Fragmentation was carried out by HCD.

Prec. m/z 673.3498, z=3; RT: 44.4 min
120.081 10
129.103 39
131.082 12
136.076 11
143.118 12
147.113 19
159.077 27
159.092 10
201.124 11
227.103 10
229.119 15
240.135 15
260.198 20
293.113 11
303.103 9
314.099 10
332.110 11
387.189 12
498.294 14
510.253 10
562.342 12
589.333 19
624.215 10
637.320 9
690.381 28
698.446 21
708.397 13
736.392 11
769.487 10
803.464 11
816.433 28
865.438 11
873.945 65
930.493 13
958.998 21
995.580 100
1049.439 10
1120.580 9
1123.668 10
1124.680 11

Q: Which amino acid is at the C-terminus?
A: Lysine, symbol K.

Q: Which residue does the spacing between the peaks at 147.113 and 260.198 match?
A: The gap amounts to 113.085; the matching residue is leucine or isoleucine (L/I) at residue mass 113.084.

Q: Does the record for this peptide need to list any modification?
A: The answer is no.

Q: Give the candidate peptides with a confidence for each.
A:
  TGIDSEYEKPEAPELVLK, firm, 99%

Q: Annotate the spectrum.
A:
147.113 → y1 +K
260.198 → y2 +L
698.446 → y6
769.487 → y7 +A
995.580 → y9 +PE
498.294 → y9++
1123.668 → y10 +K
562.342 → y10++
708.397 → y12++ +YE
816.433 → y14++ +SE
873.945 → y15++ +D
930.493 → y16++ +I
958.998 → y17++ +G
159.077 → b2 +TG
387.189 → b4 +ID
129.103 → y1-H2O
865.438 → y15-NH3++
131.082 → a2
201.124 → int ID-CO
227.103 → int PE
229.119 → int ID
293.113 → int EY
314.099 → int DSE-H2O
332.110 → int DSE
637.320 → int PEAPEL
136.076 → imm. Y
1124.680 → y10 isotope

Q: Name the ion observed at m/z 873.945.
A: That's y15++ at m/z 873.945, in other words the last 15 residues (DSEYEKPEAPELVLK), charge 2+.

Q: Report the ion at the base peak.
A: What appears at m/z 995.580 is y9, namely the last 9 residues (PEAPELVLK), charge 1+.